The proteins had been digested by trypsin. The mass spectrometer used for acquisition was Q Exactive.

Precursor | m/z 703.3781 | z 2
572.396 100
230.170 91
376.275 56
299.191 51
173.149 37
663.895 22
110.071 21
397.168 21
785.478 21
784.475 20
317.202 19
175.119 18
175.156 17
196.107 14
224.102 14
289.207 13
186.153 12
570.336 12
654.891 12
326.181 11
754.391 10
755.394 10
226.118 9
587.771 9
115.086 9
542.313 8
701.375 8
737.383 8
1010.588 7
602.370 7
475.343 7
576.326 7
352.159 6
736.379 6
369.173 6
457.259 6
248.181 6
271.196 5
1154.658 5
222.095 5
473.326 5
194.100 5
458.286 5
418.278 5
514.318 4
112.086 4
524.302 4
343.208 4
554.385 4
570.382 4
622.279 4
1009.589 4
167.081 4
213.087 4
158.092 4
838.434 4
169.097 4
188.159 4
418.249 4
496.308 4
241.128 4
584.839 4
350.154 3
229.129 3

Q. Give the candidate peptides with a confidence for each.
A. (tmt)-S(ph)PQPDPVK(tmt) - secure

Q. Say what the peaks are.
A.
| m/z | ion |
|---|---|
| 230.170 | cleaved tag |
| 369.173 | a1 |
| 376.275 | y1 |
| 397.168 | b1 |
| 475.343 | y2 |
| 524.302 | b3-H3PO4 |
| 554.385 | y3-H2O |
| 572.396 | y3 |
| 622.279 | b3 |
| 736.379 | b5-H3PO4 |
| 784.475 | y5 |
| 1009.589 | y7 |